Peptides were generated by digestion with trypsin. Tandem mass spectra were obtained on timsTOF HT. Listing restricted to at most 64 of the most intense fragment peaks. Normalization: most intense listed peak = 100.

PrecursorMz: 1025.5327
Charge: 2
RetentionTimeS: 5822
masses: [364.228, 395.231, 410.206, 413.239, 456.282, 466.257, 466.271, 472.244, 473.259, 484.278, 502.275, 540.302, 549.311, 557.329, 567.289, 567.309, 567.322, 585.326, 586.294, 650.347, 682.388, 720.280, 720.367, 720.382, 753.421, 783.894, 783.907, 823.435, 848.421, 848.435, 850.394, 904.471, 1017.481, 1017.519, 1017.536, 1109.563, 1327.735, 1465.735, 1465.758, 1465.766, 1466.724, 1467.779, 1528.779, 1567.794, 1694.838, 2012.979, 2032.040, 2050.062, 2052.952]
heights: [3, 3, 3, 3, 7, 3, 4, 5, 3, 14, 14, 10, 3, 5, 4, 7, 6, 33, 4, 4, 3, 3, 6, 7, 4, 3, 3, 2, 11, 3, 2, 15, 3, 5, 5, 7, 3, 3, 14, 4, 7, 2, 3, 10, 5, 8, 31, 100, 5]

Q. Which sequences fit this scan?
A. {"ELIGATPASTFLEAFGNGVR": "near certain"}

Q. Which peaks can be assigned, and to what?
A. y5 = 502.275; y7 = 720.382; y10 = 1109.563; y14 = 1465.735; y15++ = 783.894; y17 = 1694.838; y18++ = 904.471; b4 = 413.239; b5 = 484.278; b6 = 585.326; b7 = 682.388; b8 = 753.421; b4-H2O = 395.231; b5-H2O = 466.271; b6-H2O = 567.309; a5 = 456.282; a6 = 557.329; p = 2050.062

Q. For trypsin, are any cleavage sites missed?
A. Count: 0.

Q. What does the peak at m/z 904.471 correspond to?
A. That's y18++ at m/z 904.471, in other words the last 18 residues (IGATPASTFLEAFGNGVR), charge 2+.

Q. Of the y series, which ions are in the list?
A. y5, y7, y10, y14, y15, y17 and y18.